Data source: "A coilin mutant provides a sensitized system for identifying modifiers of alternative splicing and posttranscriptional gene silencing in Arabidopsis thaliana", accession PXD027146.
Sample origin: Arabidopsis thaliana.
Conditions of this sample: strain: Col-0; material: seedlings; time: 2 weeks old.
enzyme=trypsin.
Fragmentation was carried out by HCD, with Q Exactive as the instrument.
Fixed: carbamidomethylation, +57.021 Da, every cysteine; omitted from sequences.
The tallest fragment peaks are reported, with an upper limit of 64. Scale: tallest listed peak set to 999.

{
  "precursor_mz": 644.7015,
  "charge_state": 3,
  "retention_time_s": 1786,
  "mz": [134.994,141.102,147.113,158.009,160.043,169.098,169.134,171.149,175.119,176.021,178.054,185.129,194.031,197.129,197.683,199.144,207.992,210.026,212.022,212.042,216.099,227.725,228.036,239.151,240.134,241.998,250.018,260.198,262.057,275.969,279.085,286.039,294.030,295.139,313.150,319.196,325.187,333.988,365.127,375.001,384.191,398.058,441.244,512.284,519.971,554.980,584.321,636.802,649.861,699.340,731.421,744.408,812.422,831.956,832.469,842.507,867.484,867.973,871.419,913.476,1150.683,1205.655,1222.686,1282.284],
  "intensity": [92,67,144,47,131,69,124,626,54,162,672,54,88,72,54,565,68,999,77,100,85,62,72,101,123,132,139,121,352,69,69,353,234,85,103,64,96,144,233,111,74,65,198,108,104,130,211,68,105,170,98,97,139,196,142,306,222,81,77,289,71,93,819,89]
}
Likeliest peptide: VVAPSQKPVITIDHQATK
Certainty: high, 99%
Modifications: none
Chemical formula: C86H146N24O26
Theoretical neutral mass: 1931.0840 Da
Precursor mass error: -0.7 ppm
Intensity explained: 39%
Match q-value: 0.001
Source protein: Coilin (COIL, Q8RWK8)
Taxon: Arabidopsis thaliana
Observed mass: 1931.083 Da
Peptide ends: one end was not made by the enzyme
Residues whose order the peaks leave open: P4-K7, P8-I10, H14-Q15, A16-T17
Interpreted peaks: 1222.686 y11, 171.149 a2, 199.144 b2, 913.476 y8, 867.484 y16++, 584.321 y5, 441.244 int PSQK, 831.956 y15++, 699.340 y6, 147.113 y1, 812.422 y7, 554.980 y15+++, 313.150 int PSQ, 731.421 y13-NH3++, 1205.655 y11-NH3, 295.139 int PSQ-H2O, 384.191 int APSQ, 319.196 y3